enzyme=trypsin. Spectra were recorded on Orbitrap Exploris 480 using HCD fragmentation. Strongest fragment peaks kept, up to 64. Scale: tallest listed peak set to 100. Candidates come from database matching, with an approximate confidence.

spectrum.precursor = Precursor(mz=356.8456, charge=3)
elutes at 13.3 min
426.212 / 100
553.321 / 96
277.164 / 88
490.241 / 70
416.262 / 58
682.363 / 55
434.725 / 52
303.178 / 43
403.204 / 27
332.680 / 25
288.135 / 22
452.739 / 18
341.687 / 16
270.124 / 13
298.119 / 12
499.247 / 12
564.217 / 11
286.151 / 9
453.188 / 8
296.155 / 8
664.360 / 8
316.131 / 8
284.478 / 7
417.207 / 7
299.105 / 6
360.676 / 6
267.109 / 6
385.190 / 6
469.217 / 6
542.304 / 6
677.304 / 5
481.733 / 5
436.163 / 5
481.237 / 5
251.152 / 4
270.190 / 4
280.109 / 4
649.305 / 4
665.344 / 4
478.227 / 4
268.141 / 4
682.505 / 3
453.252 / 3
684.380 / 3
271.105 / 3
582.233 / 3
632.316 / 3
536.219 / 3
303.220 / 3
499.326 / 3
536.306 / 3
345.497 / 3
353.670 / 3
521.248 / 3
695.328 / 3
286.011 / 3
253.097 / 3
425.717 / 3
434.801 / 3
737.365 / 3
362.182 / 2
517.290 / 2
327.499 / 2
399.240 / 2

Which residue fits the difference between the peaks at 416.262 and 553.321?
For a gap of 137.059, the match is histidine (H), with residue mass 137.059.

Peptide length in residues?
8 amino acid residues.

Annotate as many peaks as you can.
303.178 [y2 +QR], 416.262 [y3 +I], 553.321 [y4 +H], 277.164 [y4++], 682.363 [y5 +E], 341.687 [y5++], 434.725 [y6++ +W], 499.247 [y7++ +E], 286.151 [y2-NH3], 399.240 [y3-NH3], 332.680 [y5-H2O++], 425.717 [y6-H2O++], 426.212 [y6-NH3++], 490.241 [y7-H2O++], 251.152 [internal-HI], 267.109 [internal-EH], 288.135 [internal-EW-CO], 298.119 [internal-EW-H2O], 316.131 [internal-EW], 453.188 [internal-WEH], 582.233 [internal-EWEH]

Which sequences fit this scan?
AEWEHIQR
Est. probability: 0.99

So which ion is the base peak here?
The peak at m/z 426.212 is assigned to y6-NH3++, which represents the last 6 residues (WEHIQR), charge 2+ after loss of ammonia.